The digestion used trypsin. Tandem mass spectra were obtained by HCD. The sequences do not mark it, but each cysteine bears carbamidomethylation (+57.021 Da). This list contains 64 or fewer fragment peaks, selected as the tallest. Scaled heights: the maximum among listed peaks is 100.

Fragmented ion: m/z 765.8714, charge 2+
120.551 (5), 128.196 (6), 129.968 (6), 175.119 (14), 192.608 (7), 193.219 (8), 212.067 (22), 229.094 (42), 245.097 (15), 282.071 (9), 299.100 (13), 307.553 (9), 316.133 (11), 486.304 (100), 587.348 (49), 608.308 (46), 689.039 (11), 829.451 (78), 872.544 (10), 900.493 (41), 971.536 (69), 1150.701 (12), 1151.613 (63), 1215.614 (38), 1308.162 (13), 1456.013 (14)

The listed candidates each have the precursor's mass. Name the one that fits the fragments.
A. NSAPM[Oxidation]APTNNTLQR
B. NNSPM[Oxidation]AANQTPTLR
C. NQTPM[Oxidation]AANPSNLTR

Option B: NNSPM[Oxidation]AANQTPTLR. Matched b and y fragment ions: 1 for A, 9 for B and 1 for C.

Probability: 0.99
Matched peaks: y1 = 175.119, y4 = 486.304, y5 = 587.348, y7 = 829.451, y8 = 900.493, y9 = 971.536, y11 = 1215.614, y11++ = 608.308, b2 = 229.094, y11-CH4SO = 1151.613, b2-NH3 = 212.067, b3-NH3 = 299.100, internal-PM[Oxidation] = 245.097, internal-PM[Oxidation]A = 316.133